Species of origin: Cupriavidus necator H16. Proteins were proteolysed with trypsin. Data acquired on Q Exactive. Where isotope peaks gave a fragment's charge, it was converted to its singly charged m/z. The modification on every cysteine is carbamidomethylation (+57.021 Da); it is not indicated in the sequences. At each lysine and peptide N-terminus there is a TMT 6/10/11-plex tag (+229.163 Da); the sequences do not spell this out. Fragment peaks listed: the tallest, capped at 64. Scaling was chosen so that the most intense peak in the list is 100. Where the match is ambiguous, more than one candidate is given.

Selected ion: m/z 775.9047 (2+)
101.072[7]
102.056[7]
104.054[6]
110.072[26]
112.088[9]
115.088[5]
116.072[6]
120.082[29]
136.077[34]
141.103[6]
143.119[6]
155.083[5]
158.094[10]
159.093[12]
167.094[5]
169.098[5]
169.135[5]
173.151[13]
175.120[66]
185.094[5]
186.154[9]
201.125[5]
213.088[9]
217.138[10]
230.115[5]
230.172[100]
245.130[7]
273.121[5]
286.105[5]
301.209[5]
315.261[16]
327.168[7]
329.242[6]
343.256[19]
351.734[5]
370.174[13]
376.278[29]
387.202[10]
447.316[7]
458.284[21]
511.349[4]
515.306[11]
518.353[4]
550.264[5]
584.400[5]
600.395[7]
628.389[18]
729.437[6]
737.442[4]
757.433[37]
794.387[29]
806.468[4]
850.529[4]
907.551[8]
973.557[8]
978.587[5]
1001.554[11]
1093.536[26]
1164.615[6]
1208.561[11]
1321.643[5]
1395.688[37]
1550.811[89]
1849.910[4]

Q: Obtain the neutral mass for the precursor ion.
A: Take the m/z, subtract 1.00728, multiply what remains by 2, and you get 1549.795 Da.

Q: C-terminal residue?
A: R, arginine.

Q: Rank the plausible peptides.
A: LDGLEPFYPDR, confident, 99%

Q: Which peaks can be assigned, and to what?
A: y1 175.120, y3 387.202, y4 550.264, y6 794.387, y9 1093.536, y10 1208.561, b1 343.256, b2 458.284, b3 515.306, b4 628.389, b5 757.433, b7 1001.554, b8 1164.615, y1-17 158.094, y2-17 273.121, y3-17 370.174, a1 315.261, a4 600.395, a5 729.437, a7 973.557, parent 1550.811, int. PD-28 185.094, int. PD 213.088, int. PF 245.130, Imm-E 102.056, Imm-R-17 112.088, Imm-F 120.082, Imm-Y 136.077, intact tag 230.172

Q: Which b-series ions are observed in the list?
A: b1, b2, b3, b4, b5, b7 and b8.

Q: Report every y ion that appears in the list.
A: y1, y3, y4, y6, y9 and y10.